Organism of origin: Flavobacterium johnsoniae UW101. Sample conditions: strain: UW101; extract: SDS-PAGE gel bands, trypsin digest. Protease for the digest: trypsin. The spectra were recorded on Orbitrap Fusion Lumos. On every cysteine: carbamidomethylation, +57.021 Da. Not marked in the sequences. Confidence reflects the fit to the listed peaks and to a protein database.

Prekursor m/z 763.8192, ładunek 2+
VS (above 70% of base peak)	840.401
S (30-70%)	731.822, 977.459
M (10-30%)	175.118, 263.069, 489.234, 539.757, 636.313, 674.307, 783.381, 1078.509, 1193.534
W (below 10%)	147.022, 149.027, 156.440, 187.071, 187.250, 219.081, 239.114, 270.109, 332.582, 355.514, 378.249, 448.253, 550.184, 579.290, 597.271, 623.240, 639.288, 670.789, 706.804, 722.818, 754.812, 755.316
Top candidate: DAM[Oxidation]DTHGFGMSSVR [secure, 99%]
Modifications: oxidation on M3
Elemental formula: C61H95N19O23S2
Error: -3.3 ppm
Intensity explained: 86%
Bonds covered: 10 of 13
From protein: 2-amino-3-ketobutyrate coenzyme A ligase (kbl, A5FM40)
Protein positions: 67-80
Observed mass: 1525.624 Da
Order not shown by the fragments: D1-A2, S11-V13
Peaks accounted for: 175.118 = y1, 187.071 = b2, 219.081 = int. AM[Oxidation], 239.114 = int. TH, 263.069 = int. M[Oxidation]D, 270.109 = b3-64, 448.253 = y4, 489.234 = y9^2, 539.757 = y10^2, 550.184 = b5, 579.290 = y5, 597.271 = y11^2, 623.240 = b6-64, 636.313 = y6, 670.789 = y12^2, 731.822 = precursor-64^2, 754.812 = precursor-18^2, 755.316 = precursor-18^2 M+1, 783.381 = y7, 840.401 = y8, 977.459 = y9, 1078.509 = y10, 1193.534 = y11